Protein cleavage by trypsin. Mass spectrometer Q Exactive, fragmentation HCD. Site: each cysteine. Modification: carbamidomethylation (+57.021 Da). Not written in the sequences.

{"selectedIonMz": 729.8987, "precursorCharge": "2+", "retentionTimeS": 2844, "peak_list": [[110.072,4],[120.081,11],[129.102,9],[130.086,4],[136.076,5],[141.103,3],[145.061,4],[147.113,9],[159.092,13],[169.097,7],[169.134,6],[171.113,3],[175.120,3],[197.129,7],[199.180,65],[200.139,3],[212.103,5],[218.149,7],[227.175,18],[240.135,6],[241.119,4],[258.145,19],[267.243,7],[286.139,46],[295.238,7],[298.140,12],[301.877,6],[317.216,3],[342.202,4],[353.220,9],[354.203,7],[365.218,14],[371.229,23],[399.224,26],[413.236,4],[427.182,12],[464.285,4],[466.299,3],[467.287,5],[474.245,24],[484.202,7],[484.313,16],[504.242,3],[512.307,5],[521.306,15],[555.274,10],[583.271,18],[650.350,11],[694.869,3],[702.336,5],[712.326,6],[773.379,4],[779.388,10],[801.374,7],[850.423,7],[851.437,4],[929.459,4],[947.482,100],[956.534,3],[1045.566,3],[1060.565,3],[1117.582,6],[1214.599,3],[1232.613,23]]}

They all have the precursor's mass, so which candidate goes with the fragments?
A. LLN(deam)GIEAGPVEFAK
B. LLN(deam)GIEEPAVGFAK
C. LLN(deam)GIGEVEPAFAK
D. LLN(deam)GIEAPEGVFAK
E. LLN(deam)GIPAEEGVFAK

The peptide is LLN(deam)GIPAEEGVFAK (E). In terms of matched b and y ions, the counts are 12 for A, 13 for B, 12 for C, 15 for D and 17 for E.

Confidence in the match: 99%
Assignments:
m/z 120.081: imm(F)
m/z 129.102: y1-18
m/z 130.086: y1-17
m/z 141.103: int(PA-28)
m/z 147.113: y1
m/z 169.097: int(PA)
m/z 171.113: int(GI)
m/z 199.180: a2
m/z 200.139: y2-18
m/z 218.149: y2
m/z 227.175: b2
m/z 286.139: int(LN(deam)G)
m/z 298.140: int(PAE)
m/z 342.202: b3
m/z 365.218: y3
m/z 371.229: a4
m/z 399.224: b4
m/z 427.182: int(PAEE)
m/z 464.285: y4
m/z 474.245: y9^2
m/z 484.202: int(PAEEG)
m/z 484.313: a5
m/z 512.307: b5
m/z 521.306: y5
m/z 583.271: int(PAEEGV)
m/z 650.350: y6
m/z 779.388: y7
m/z 850.423: y8
m/z 947.482: y9
m/z 1060.565: y10
m/z 1117.582: y11
m/z 1214.599: y12-18
m/z 1232.613: y12